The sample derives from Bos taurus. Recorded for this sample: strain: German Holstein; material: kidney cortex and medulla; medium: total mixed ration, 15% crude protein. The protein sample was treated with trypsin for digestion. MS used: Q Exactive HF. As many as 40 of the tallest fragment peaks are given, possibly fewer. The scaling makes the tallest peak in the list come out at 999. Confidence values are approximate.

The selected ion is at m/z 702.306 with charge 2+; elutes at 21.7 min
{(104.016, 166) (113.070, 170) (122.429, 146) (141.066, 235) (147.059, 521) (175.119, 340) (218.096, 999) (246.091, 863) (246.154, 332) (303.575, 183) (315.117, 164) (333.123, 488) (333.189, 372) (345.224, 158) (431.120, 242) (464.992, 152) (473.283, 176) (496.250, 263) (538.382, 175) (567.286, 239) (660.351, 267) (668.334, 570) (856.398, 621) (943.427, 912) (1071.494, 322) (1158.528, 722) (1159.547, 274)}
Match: C[Propionamide]ASQSGMTAYGTR (confidence 0.99)
Modifications: propionamide on C1
Chemical formula: C55H90N18O21S2
Calculated monoisotopic mass: 1402.5969 Da
Explained intensity: 73%
Backbone bonds with an ion: 9 of 12
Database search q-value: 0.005
Protein match: Calponin-2 (CNN2, Q3SYU6)
Taxon: Bos taurus
Measured neutral mass: 1402.597 Da
Stretches of unproven order: C1-A2, G6-M7, G11-T12
Fragment annotation:
| m/z | ion |
|---|---|
| 147.059 | a1 |
| 175.119 | y1 |
| 218.096 | a2 |
| 246.091 | b2 |
| 315.117 | b3-H2O |
| 333.123 | b3 |
| 333.189 | y3 |
| 496.250 | y4 |
| 567.286 | y5 |
| 668.334 | y6 |
| 856.398 | y8 |
| 943.427 | y9 |
| 1071.494 | y10 |
| 1158.528 | y11 |